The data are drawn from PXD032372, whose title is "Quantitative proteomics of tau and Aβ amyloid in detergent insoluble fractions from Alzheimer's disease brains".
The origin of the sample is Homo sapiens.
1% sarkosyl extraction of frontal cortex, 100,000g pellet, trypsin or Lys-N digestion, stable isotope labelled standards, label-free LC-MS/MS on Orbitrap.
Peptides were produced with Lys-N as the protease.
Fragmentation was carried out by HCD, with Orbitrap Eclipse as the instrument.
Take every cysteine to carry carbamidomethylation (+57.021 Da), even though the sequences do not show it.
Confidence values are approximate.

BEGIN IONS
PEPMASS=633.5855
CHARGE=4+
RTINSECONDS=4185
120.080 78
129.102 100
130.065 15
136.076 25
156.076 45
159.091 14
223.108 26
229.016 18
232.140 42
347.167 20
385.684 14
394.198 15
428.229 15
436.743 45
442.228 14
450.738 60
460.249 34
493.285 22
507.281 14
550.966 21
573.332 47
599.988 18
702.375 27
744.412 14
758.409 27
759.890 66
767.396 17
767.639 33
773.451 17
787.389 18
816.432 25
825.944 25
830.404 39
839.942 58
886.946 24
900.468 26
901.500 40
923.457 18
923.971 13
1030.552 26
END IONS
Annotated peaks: 232.140 y2, 347.167 y3, 460.249 y4, 573.332 y5, 773.451 y7, 901.500 y9, 1030.552 y10, 702.375 y14++, 759.890 y15++, 816.432 y16++, 787.389 b6, 394.198 b6++, 900.468 b7, 450.738 b7++, 507.281 b8++, 923.457 b17++, 767.396 b21+++, 385.684 b6-NH3++, 442.228 b7-NH3++
Peptide: KERVCNLIDSGTKEGASILLDGR
Certainty: 99%
Formula: C105H183N33O37S; Theoretical neutral mass: 2530.3173 Da; Protein match: Methylmalonate-semialdehyde/malonate-semialdehyde dehydrogenase [acylating], mitochondrial (ALDH6A1, Q02252); Taxon: Homo sapiens